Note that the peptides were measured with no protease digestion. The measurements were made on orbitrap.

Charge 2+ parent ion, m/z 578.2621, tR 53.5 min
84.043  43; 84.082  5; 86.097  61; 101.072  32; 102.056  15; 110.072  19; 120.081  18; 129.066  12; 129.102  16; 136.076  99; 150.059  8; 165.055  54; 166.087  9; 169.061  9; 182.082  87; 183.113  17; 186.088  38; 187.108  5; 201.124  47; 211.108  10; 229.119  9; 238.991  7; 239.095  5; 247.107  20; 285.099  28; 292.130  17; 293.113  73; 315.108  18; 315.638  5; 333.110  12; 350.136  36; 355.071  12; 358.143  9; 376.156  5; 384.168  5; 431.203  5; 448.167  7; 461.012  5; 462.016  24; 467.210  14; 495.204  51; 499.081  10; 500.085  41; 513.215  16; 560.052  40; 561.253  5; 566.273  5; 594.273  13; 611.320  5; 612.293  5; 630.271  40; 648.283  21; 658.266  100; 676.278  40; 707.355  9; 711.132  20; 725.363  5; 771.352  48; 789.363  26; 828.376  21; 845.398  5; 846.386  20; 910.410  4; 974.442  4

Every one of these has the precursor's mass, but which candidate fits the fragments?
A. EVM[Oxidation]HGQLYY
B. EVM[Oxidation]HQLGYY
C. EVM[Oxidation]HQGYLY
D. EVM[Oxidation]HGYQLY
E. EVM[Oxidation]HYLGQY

E
Matched b and y fragment ions: 5 for A, 5 for B, 5 for C, 5 for D and 8 for E.

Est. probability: 99%
Interpreted peaks:
mz,ion
84.04,E-18 immonium
86.10,L/I immonium
101.07,Q immonium
102.06,a1
110.07,H immonium
136.08,Y immonium
182.08,y1
186.09,int GQ
201.12,a2
211.11,b2-18
229.12,b2
292.13,y2-18
293.11,y2-17
350.14,y3-17
358.14,b3-18
376.16,b3
448.17,int M[Oxidation]HY
495.20,b4-18
513.22,b4
561.25,int M[Oxidation]HYL
648.28,a5
658.27,b5-18
676.28,b5
725.36,b6-64
771.35,b6-18
789.36,b6
828.38,b7-18
846.39,b7
974.44,b8